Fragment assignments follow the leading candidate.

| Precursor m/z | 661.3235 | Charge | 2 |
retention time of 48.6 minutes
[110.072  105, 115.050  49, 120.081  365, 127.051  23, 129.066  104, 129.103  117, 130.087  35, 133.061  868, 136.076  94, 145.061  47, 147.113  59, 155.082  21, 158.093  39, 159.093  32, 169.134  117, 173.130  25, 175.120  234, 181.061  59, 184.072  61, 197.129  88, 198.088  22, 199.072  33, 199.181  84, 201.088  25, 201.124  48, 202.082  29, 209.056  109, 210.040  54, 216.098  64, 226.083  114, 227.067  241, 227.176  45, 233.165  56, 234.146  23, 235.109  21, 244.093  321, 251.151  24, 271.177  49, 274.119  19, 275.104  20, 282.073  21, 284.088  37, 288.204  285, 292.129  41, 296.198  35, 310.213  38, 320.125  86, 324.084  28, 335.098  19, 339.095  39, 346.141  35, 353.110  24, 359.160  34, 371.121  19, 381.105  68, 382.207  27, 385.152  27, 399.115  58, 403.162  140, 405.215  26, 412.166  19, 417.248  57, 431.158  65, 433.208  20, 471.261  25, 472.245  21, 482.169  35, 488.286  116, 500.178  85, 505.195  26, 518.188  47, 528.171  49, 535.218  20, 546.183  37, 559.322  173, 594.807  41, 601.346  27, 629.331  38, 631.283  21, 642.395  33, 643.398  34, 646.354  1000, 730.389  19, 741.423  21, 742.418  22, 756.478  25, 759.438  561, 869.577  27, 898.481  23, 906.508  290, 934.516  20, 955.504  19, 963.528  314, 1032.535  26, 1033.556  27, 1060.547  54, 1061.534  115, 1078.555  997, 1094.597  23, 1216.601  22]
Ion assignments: [(120.081, "immonium F"), (158.093, "y1-17"), (173.130, "internal IS-28"), (175.120, "y1"), (201.088, "internal AE"), (201.124, "internal IS"), (216.098, "a2"), (226.083, "b2-18"), (227.067, "b2-17"), (244.093, "b2"), (271.177, "y2-17"), (288.204, "y2"), (320.125, "internal DGF"), (359.160, "internal SAAE"), (399.115, "b4-17"), (405.215, "internal GFIS"), (417.248, "y3"), (433.208, "internal DGFI"), (471.261, "y4-17"), (488.286, "y4"), (546.183, "b5-17"), (559.322, "y5"), (594.807, "y11-18^2"), (629.331, "y6-17"), (646.354, "y6"), (741.423, "y7-18"), (742.418, "y7-17"), (759.438, "y7"), (906.508, "y8"), (963.528, "y9"), (1060.547, "y10-18"), (1061.534, "y10-17"), (1078.555, "y10")]
Possible identities:
1. DQDGFISAAELR, 99%
Modified residues: none
Formula: C56H88N16O21
Calculated monoisotopic mass: 1320.6310 Da
Error: +1.1 ppm
Intensity explained: 61%
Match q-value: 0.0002
Protein's organism: Triticum aestivum
Observed mass: 1320.632 Da

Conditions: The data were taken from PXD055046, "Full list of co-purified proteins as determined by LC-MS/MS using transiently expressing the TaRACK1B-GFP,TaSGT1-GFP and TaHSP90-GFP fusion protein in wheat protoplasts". Taxon: Triticum aestivum. GFP-tagged wheat proteins TaRACK1B, TaSGT1 and TaHSP90 were transiently expressed in wheat protoplasts and immunoprecipitated to identify their co-purifying interacting proteins by LC-MS/MS. Each run holds the pull-down of one bait protein. Sample conditions: material: protoplasts; genotype: transient expression of TaSGT1-GFP; treatment: bait TaSGT1-GFP; time: 16 h after transfection; extract: immunoprecipitation eluate. Cleaved with trypsin. Method used for fragmentation: HCD.